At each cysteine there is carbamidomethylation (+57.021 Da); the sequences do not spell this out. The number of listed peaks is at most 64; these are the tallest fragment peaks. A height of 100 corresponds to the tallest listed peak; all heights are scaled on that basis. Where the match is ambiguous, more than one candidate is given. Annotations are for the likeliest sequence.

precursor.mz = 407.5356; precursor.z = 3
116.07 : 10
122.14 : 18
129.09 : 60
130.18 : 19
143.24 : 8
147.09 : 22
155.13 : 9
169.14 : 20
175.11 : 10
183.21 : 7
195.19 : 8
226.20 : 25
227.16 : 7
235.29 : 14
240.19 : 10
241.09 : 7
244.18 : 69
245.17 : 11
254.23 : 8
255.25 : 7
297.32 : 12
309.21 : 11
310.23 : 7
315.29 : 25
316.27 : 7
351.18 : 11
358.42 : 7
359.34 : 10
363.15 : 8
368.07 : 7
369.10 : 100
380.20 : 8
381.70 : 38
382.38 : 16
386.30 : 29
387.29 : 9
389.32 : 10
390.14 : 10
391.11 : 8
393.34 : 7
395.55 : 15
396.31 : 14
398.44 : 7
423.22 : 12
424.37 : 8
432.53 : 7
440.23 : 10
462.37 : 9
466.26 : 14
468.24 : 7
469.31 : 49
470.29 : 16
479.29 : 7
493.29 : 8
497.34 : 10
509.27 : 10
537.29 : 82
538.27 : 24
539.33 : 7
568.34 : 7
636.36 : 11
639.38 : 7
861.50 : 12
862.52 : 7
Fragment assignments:
147.09  y1
244.18  y2
315.29  y3
386.30  y4
129.09  y1-H2O
226.20  y2-H2O
469.31  y5-H3PO4
235.29  y5-H3PO4^2
568.34  y6-H3PO4
639.38  y7-H3PO4
497.34  y10-H3PO4^2
466.26  b4-H2O
636.36  b6-H2O
440.23  b9-H3PO4^2
470.29  y5-H3PO4 iso1
Proposed peptide: EEKPAVT(ph)AAPK
Reliability: very strong
Alternative assignments: none found
Molecular formula: C50H86N13O20P; Calculated mass: 1219.5850 Da; Mass error: +0.0 ppm; Source protein: Alpha-crystallin B chain (CRYAB, P02511); Residues: 164-174; Taxon: Homo sapiens; Precursor neutral mass: 1219.585 Da; Order taken from the database: E1-T7

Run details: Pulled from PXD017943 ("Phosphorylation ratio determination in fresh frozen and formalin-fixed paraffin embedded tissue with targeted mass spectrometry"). The sample originates from Homo sapiens. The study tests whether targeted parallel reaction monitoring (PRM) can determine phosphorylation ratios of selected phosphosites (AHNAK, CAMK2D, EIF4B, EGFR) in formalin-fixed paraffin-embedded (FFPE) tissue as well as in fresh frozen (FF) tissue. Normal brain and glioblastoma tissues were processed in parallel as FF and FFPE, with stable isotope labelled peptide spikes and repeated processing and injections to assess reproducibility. Sample conditions: material: formalin-fixed paraffin-embedded brain tissue; clinical group: normal brain. The experiment used Orbitrap Fusion Lumos as its mass spectrometer. Fragment tolerance: 0.5 m/z.